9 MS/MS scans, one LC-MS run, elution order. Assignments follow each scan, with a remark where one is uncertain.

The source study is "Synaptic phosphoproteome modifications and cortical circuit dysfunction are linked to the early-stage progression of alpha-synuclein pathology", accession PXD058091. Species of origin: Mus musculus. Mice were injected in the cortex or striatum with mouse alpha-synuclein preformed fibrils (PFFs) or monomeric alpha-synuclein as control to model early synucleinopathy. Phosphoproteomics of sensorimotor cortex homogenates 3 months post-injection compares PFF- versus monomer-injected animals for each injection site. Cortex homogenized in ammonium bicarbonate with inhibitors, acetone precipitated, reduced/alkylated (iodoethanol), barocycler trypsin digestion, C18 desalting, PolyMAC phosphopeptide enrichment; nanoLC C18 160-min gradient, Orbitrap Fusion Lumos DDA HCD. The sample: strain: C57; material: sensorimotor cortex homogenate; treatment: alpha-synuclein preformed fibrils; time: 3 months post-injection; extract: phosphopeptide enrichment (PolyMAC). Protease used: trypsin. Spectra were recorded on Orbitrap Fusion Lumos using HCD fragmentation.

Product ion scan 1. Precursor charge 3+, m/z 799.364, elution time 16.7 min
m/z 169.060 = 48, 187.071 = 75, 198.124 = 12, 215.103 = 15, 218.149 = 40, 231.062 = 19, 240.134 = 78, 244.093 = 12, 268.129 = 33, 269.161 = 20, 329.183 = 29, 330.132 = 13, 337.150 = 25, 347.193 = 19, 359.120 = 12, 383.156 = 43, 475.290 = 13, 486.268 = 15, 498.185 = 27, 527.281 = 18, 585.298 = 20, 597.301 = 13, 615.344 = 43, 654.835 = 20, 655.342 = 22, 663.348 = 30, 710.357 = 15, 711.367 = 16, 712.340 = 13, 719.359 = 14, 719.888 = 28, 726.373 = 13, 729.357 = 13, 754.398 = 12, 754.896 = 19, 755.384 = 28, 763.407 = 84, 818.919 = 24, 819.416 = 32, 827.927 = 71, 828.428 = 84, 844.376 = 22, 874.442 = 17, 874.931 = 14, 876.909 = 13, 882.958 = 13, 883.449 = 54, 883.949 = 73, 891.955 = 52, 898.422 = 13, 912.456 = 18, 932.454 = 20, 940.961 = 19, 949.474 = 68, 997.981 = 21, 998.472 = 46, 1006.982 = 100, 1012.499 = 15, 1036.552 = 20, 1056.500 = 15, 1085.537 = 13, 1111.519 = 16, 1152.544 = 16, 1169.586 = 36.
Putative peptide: EGVDDQESLRPSNQQAS(ph)KEAK, probability 95%
Mods: phosphorylation on S17
Elemental formula: C93H155N30O42P
Theoretical neutral mass: 2395.0653 Da
Bonds covered: 8 of 20
Measured neutral mass: 2395.070 Da
Fragment annotation: b2-H2O (169.060), b2 (187.071), int VD (215.103), y2 (218.149), int DD (231.062), int DQ (244.093), b3-H2O (268.129), y3-H2O (329.183), int VDD (330.132), y3 (347.193), int DDQ (359.120), b4-H2O (383.156), y4 (475.290), int ESLR (486.268), b5-H2O (498.185), y11-H3PO4++ (585.298), y6-H3PO4 (615.344), y12-H3PO4++ (663.348), y12++ (712.340), y13-H3PO4++ (719.888), y14-H3PO4++ (763.407), y15-H3PO4++ (827.927), y15-H3PO4++ isotope (828.428), y15++ (876.909), y16-H3PO4++ (891.955), y16++ (940.961), y17-H3PO4++ (949.474), y17++ (998.472), y18-H3PO4++ (1006.982), y19-H3PO4++ (1056.500), b10-H2O (1111.519), y11-H3PO4 (1169.586)

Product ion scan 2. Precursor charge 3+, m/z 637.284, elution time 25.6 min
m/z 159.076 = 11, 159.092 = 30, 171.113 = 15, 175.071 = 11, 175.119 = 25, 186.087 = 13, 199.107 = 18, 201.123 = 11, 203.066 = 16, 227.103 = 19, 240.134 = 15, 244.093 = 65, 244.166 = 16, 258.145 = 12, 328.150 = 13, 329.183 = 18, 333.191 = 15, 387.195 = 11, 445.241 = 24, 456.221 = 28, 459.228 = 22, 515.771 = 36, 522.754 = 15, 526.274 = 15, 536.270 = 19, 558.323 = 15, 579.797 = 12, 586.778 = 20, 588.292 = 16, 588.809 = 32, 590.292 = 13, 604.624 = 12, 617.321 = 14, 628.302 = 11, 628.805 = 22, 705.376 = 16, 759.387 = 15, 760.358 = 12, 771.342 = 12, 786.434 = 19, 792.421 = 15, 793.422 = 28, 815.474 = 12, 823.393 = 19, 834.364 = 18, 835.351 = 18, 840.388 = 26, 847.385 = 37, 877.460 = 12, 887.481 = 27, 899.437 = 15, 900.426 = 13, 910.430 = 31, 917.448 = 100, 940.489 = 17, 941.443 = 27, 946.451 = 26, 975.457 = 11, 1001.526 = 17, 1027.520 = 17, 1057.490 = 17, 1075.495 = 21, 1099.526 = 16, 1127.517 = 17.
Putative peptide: RTES(ph)PTTFSWTSHHR, probability 90%
Mods: phosphorylation on S4
Elemental formula: C79H117N26O28P
Theoretical neutral mass: 1908.8268 Da
Bonds covered: 6 of 14
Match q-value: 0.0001
Measured neutral mass: 1908.830 Da
Fragment annotation: Imm-W (159.092), y1 (175.119), b3 (387.195), b4-H3PO4 (456.221), y4 (536.270), parent-H3PO4+++ (604.624), y6 (823.393), b7-H2O (835.351), y7 (910.430), y8 (1057.490)

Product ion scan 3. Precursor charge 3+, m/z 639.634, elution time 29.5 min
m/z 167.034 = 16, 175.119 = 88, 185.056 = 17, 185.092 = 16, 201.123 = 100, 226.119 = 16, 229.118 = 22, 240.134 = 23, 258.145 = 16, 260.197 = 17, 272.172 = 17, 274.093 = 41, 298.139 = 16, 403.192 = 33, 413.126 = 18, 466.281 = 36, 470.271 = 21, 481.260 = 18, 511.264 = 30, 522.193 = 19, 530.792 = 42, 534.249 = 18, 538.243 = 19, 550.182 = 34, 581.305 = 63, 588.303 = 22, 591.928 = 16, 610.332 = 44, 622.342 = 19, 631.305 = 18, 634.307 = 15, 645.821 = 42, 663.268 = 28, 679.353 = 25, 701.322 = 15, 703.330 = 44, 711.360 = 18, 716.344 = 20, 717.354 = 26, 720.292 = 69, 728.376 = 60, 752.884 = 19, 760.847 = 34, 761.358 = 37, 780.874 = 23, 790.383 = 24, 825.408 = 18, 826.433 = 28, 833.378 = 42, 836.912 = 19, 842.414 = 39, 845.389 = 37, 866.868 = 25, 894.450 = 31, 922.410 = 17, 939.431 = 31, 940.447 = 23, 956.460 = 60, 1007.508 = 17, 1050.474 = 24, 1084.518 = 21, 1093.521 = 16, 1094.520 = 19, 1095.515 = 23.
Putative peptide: DC(cam)HHLGIQNNFDYKR, probability 99%
Mods: carbamidomethylation on C2
Elemental formula: C82H121N27O25S
Theoretical neutral mass: 1915.8748 Da
Bonds covered: 11 of 14
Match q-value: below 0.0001
Measured neutral mass: 1915.880 Da
Fragment annotation: y1 (175.119), b3 (413.126), y3 (466.281), a4 (522.193), y8-NH3++ (534.249), b9++ (538.243), b4 (550.182), y4 (581.305), b5 (663.268), y5-NH3 (711.360), b6 (720.292), y5 (728.376), y12++ (752.884), b7 (833.378), y6 (842.414), y7-NH3 (939.431), y7 (956.460), y8 (1084.518)

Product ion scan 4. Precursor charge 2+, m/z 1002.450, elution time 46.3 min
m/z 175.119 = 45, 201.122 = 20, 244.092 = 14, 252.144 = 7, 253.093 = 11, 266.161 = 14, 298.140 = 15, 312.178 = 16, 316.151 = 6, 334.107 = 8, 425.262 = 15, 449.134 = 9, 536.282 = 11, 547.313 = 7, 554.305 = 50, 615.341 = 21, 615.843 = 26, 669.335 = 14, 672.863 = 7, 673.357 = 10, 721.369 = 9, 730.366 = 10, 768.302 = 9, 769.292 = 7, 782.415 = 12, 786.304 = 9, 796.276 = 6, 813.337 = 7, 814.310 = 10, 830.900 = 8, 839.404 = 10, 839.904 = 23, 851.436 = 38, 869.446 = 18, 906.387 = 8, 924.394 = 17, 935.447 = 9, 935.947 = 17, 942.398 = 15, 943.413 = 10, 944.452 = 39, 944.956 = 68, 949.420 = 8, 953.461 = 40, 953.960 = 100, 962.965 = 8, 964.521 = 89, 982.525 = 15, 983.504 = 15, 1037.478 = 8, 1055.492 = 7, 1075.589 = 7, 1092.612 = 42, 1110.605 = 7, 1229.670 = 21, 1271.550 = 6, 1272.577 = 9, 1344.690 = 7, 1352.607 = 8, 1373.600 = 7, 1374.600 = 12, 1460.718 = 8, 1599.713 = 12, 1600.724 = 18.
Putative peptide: EVSMDDHKLS(ph)LDELHR, probability 99%
Mods: phosphorylation on S10
Elemental formula: C80H131N24O32PS
Theoretical neutral mass: 2002.8820 Da
Bonds covered: 10 of 15
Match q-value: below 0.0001
Measured neutral mass: 2002.885 Da
Fragment annotation: y1 (175.119), a2 (201.122), int DH (253.093), int HK (266.161), b3-H2O (298.140), y2 (312.178), b3 (316.151), int SMD (334.107), y3 (425.262), int SMDD (449.134), y4 (554.305), y10-H3PO4++ (615.341), y10-H3PO4++ isotope (615.843), y5 (669.335), y11-H3PO4++ (672.863), y12-H3PO4++ (730.366), y6 (782.415), a7 (786.304), b7 (814.310), y14-H3PO4++ (839.404), y7-H3PO4 (851.436), b15-H2O++ (906.387), b8-H2O (924.394), b8 (942.398), y7 (949.420), parent-H3PO4++ (953.461), y8-H3PO4 (964.521), b9-H2O (1037.478), b9 (1055.492), y9-H3PO4 (1092.612), y10-H3PO4 (1229.670), y11-H3PO4 (1344.690), b12-H3PO4 (1352.607)

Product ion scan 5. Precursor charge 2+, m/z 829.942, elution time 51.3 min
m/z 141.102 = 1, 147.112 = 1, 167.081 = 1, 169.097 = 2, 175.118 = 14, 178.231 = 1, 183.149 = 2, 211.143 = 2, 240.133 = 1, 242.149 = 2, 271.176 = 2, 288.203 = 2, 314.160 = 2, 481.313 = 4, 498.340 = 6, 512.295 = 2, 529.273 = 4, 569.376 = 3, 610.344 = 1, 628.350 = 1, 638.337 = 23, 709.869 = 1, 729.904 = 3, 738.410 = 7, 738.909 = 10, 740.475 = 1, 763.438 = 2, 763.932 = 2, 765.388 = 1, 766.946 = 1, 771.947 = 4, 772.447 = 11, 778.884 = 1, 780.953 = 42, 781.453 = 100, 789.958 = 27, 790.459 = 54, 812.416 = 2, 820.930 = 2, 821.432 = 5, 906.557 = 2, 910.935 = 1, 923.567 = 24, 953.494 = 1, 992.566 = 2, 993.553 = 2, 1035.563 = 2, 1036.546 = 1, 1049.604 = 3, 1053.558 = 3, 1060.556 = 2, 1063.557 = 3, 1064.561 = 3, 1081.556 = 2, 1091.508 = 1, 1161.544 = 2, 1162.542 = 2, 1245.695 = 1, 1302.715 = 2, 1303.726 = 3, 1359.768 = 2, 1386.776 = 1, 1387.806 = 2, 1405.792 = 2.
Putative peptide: IQGGRGS(ph)PSGLAPILR, probability 90%
Mods: phosphorylation on S7
Elemental formula: C68H120N23O23P
Theoretical neutral mass: 1657.8665 Da
Bonds covered: 7 of 15
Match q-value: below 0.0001
Measured neutral mass: 1657.869 Da
Fragment annotation: y1 (175.118), b2 (242.149), a3 (271.176), y2 (288.203), y4-NH3 (481.313), y4 (498.340), b5 (512.295), y5 (569.376), b7-H3PO4 (638.337), parent-H3PO4++ (780.953), parent-H2O++ (820.930), parent-NH3++ (821.432), y9 (923.567), y11-H3PO4 (1049.604), b12-H3PO4 (1063.557), b12-H3PO4 isotope (1064.561), b12 (1161.544), b12 isotope (1162.542), b15-H3PO4 (1386.776)

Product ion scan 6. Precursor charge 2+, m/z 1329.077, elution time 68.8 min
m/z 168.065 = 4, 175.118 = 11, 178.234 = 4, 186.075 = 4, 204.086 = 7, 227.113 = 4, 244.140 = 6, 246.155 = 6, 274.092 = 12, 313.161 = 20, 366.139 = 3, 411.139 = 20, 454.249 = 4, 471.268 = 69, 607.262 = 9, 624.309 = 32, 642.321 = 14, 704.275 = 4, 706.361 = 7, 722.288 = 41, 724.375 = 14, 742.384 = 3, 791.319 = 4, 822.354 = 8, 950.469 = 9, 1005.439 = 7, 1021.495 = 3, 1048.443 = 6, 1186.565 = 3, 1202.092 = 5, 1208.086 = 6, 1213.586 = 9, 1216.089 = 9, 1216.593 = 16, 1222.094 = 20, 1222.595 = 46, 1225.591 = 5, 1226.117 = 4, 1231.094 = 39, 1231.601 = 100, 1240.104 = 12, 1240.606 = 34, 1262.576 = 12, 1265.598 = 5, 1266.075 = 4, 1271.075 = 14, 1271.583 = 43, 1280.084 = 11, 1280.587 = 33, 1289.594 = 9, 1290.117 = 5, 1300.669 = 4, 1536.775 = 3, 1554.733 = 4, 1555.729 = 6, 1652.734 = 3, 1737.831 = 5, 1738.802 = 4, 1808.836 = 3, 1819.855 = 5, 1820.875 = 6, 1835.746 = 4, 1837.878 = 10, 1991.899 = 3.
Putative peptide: SRS(ph)PVDSPVPASMFAPEPSS(ph)PGAAR, probability 85%
Mods: phosphorylation on S3 and phosphorylation on S20
Elemental formula: C107H171N31O42P2S
Theoretical neutral mass: 2656.1394 Da
Bonds covered: 10 of 24
Measured neutral mass: 2656.139 Da
Fragment annotation: y1 (175.118), b2-NH3 (227.113), b2 (244.140), y2 (246.155), b3-H3PO4 (313.161), b3 (411.139), y5 (471.268), b5 (607.262), b6-H3PO4 (624.309), b6-H2O (704.275), b6 (722.288), y8-H3PO4 (724.375), b7-H2O (791.319), y8 (822.354), y10-H3PO4 (950.469), b9 (1005.439), y11-H3PO4 (1021.495), y10 (1048.443), parent-H3PO4++ (1280.084), parent-H3PO4++ isotope (1280.587), y16-H3PO4 (1554.733), y16-H3PO4 isotope (1555.729), y16 (1652.734), b17-H3PO4 (1737.831), y19-H3PO4 (1837.878)

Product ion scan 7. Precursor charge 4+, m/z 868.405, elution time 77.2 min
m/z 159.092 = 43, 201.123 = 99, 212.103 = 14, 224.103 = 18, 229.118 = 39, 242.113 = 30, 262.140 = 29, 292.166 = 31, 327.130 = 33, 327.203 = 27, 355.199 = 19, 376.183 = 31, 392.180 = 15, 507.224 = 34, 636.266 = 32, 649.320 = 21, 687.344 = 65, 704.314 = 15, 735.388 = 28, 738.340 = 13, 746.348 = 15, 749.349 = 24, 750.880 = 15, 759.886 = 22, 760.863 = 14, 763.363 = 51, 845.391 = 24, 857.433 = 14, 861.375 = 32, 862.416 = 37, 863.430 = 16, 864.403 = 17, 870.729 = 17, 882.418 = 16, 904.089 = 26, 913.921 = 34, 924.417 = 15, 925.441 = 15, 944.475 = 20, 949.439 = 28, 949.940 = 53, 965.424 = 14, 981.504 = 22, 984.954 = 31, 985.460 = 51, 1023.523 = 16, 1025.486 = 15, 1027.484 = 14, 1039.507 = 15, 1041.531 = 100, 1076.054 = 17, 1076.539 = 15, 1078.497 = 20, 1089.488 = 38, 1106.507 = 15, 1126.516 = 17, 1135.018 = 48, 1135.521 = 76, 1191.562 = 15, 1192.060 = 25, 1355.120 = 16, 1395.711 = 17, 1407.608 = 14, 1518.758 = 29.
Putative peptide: DLYKENPNDLGGWAAHGDRESPADLLEMNDK, probability 99%
Mods: none
Elemental formula: C148H224N42O53S
Theoretical neutral mass: 3469.5845 Da
Bonds covered: 16 of 30
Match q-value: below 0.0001
Measured neutral mass: 3469.591 Da
Fragment annotation: Imm-W (159.092), a2 (201.123), b2 (229.118), y2 (262.140), int PND (327.130), y3 (376.183), b3 (392.180), y4 (507.224), y5 (636.266), b5 (649.320), y6 (749.349), b6 (763.363), y15++ (845.391), b16-H2O++ (882.418), y16++ (913.921), y17++ (949.439), y17++ isotope (949.940), y18++ (984.954), y18++ isotope (985.460), b9 (1089.488), y20++ (1106.507), y21-NH3++ (1126.516), y21++ (1135.018), y21++ isotope (1135.521), y22++ (1191.562), y22++ isotope (1192.060)

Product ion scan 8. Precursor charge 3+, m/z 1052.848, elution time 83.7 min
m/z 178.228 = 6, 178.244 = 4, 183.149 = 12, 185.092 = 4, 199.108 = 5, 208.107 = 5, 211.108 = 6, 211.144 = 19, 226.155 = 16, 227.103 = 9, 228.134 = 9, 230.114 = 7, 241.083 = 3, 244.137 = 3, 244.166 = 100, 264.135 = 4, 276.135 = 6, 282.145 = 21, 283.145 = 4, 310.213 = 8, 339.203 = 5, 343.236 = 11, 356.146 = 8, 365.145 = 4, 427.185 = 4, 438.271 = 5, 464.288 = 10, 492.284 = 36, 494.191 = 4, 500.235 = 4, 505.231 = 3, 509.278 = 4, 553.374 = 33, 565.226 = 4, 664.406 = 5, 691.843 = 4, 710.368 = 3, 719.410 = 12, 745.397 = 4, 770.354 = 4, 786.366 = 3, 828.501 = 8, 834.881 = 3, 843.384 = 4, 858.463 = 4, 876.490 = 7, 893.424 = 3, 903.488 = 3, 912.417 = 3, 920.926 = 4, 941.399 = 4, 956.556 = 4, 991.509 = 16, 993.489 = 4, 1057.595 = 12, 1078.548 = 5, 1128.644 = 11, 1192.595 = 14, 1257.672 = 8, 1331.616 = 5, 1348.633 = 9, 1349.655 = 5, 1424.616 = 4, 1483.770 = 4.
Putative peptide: VQPPSPLPSSIDSNSS(ph)PEEATQFQPIVPK, probability 60% / VQPPSPLPSSIDSNS(ph)SPEEATQFQPIVPK, probability 15% / VQPPSPLPSS(ph)IDSNSSPEEATQFQPIVPK, probability 5% / VQPPSPLPSSIDS(ph)NSSPEEATQFQPIVPK, probability 5%
Too few site-determining ions to place the modification firmly.
Measured neutral mass: 3155.522 Da
Fragment annotation (top candidate): int PL-CO (183.149), int PS (185.092), int PE-CO (199.108), b2-NH3 (211.108), int PL (211.144), y2-H2O (226.155), int PE (227.103), b2 (228.134), int TQ (230.114), y2 (244.166), int PPS-H2O (264.135), int QF (276.135), int PPS (282.145), int PIV (310.213), int QPI (339.203), y3 (343.236), int PEE (356.146), int PEEA (427.185), int QPIV (438.271), int PPSPL (492.284), int PSSID (500.235), b5 (509.278), y5 (553.374), y6-NH3 (664.406), b7 (719.410), y7 (828.501), b9 (903.488), y8 (956.556), y9 (1057.595), y20-H3PO4++ (1078.548), y10 (1128.644), y11 (1257.672), y13 (1483.770)

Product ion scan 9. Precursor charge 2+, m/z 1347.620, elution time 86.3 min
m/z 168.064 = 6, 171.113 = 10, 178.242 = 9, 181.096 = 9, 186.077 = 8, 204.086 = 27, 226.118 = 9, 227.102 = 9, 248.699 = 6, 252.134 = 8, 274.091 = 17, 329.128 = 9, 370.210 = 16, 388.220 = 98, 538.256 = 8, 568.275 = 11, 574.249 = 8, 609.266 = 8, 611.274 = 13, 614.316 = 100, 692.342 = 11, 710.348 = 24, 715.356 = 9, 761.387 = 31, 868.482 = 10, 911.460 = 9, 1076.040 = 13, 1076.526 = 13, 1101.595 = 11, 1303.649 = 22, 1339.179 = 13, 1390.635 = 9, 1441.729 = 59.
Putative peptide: AVGSMPTAGS(ph)AGSVPENLNLFPEPGSK, probability 45% / AVGSMPTAGSAGS(ph)VPENLNLFPEPGSK, probability 40% / AVGSMPT(ph)AGSAGSVPENLNLFPEPGSK, probability 5%
Too few site-determining ions to place the modification firmly.
Measured neutral mass: 2693.225 Da
Fragment annotation (top candidate): b2 (171.113), int PE (227.102), y4-H2O (370.210), y4 (388.220), int PENLN (568.275), y6 (614.316), y7 (761.387), y22-H3PO4++ (1076.040), y10 (1101.595), y13 (1441.729)